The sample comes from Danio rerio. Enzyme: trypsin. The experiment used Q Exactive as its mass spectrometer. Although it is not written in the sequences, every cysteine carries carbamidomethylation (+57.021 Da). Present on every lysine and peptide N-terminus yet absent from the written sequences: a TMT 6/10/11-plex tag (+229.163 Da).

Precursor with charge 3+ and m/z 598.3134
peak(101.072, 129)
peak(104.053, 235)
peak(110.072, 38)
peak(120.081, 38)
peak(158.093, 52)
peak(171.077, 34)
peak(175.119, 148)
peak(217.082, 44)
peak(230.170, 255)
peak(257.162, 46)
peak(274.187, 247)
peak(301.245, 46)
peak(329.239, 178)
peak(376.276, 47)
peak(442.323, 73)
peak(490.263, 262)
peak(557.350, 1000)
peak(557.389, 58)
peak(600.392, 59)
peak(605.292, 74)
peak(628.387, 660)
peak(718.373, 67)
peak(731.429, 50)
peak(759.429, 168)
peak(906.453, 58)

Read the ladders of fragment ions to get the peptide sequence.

Neutral precursor mass: 1791.918 Da, from m/z 598.3134 at charge 3+.

y-ion series, C-terminus onward, starting at 19.018 (water plus a proton):
y1 175.119: +156.101 = R
y2 274.187: +99.068 = V
y4 490.263: +216.076 = a gap, perhaps D + T, or E + S
y5 605.292: +115.029 = D
y6 718.373: +113.081 = L/I
y8 906.453: +188.080 = a gap, perhaps G + M, or S + T
Last y ion to whole peptide (MH+): 886.47 = an unread stretch

Reading the b ions from the N-terminus, with a proton (1.007) as the start:
b1 329.239: +328.232 = V with the terminal +229.16
b2 442.323: +113.084 = L/I
b3 557.350: +115.027 = D
b4 628.387: +71.037 = A
b5 759.429: +131.042 = M

Joining the ladders at b 759.429 and y 906.453: 128.05 = Q

Sequence with mass gaps: VLDAMQ<188.080>LD<216.076>VR. L is written for L/I.

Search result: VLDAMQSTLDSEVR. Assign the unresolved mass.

ST weighs 188.080, for the gap of 188.080.
SE weighs 216.075, for the gap of 216.076.
Calculated mass 1791.924 Da; observed 1791.918 Da.

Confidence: 99%
Assigned peaks: 101.072: imm(Q), 104.053: imm(M), 158.093: y1-NH3, 175.119: y1, 217.082: internal SE, 230.170: cleaved tag, 257.162: y2-NH3, 274.187: y2, 301.245: a1, 329.239: b1, 442.323: b2, 490.263: y4, 557.350: b3, 600.392: a4, 605.292: y5, 628.387: b4, 718.373: y6, 731.429: a5, 759.429: b5, 906.453: y8